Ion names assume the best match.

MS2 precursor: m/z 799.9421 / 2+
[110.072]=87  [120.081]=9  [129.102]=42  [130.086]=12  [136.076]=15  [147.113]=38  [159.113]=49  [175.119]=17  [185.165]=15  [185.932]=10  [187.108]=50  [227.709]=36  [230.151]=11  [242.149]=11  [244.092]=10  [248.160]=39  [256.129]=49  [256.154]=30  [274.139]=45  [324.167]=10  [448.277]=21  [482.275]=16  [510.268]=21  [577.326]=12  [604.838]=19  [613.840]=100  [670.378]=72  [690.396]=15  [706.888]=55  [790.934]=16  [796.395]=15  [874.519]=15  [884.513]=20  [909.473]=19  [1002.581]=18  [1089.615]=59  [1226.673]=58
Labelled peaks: 110.072 is imm H, 129.102 is y1-H2O, 130.086 is y1-NH3, 147.113 is y1, 159.113 is a2, 187.108 is b2, 230.151 is y2-H2O, 248.160 is y2, 256.129 is b3-H2O, 274.139 is b3, 324.167 is internal SVH, 448.277 is y4, 482.275 is a5, 510.268 is b5, 577.326 is y5, 604.838 is y11-H2O++, 613.840 is y11++, 690.396 is y6, 706.888 is y13++, 790.934 is precursor-H2O++, 796.395 is b8, 874.519 is y8, 909.473 is b9, 1002.581 is y9, 1089.615 is y10, 1226.673 is y11
Call: SVSVHSQAIIESLTK (confidence 99%)
Mods: none | Molecular formula: C69H119N19O24 | Precursor error: +1.3 ppm | Explained intensity: 78% | Bond coverage: 12 of 14 | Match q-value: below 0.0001 | Source protein: Dipeptidyl-peptidase (MXAN_3774, Q1D5W7) | Protein positions: 673-687 | Residues whose order the peaks leave open: S1-V2, S12-L13

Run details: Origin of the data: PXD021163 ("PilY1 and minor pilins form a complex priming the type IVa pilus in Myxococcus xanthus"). Organism(s): Myxococcus xanthus DK 1622. The sample: strain: DK1622 derivative. Digestion of the proteins employed trypsin. The instrument was Q Exactive.